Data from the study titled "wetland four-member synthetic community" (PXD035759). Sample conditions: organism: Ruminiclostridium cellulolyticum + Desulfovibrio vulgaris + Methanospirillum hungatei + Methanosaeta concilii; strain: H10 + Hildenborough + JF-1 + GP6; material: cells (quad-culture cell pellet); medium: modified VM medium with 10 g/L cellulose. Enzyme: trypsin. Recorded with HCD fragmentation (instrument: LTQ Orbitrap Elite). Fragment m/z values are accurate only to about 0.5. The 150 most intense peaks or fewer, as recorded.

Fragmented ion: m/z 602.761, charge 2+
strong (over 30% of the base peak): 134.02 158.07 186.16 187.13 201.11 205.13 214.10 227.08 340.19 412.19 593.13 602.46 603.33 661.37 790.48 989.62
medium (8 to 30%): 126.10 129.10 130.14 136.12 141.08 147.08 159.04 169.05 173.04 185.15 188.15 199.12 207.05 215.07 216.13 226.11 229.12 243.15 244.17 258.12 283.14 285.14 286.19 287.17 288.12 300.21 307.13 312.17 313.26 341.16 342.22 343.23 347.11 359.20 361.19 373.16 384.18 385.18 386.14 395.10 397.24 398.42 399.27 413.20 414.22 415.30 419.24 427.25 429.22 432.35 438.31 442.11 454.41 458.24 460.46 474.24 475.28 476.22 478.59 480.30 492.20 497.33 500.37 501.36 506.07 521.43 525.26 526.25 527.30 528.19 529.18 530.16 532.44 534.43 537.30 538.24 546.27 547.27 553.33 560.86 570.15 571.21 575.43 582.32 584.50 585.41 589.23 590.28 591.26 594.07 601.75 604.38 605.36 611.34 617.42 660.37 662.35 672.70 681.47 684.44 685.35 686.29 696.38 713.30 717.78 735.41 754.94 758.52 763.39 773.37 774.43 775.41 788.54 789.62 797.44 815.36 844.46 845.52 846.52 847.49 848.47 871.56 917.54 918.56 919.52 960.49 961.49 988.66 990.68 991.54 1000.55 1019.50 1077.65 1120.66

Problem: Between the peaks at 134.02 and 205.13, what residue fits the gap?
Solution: The match is alanine (A): gap 71.11, residue mass 71.04.

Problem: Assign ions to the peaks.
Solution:
y1 +D 134.02
y2 +A 205.13
y5 +TGE 492.20
y10 1019.50
b2 +NA 186.16
b3 +P 283.14
b4 +E 412.19
b5 +I 525.26
b6 +G 582.32
b7 +M 713.30
b9 +TG 871.56
b10 +E 1000.55
b2-NH3 169.05
b4-NH3 395.10
a2 158.07
a4 384.18
a5 497.33

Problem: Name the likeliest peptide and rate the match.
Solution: NAPEIGMTGEAD
How sure: 0.99

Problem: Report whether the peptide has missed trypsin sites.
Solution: No missed sites.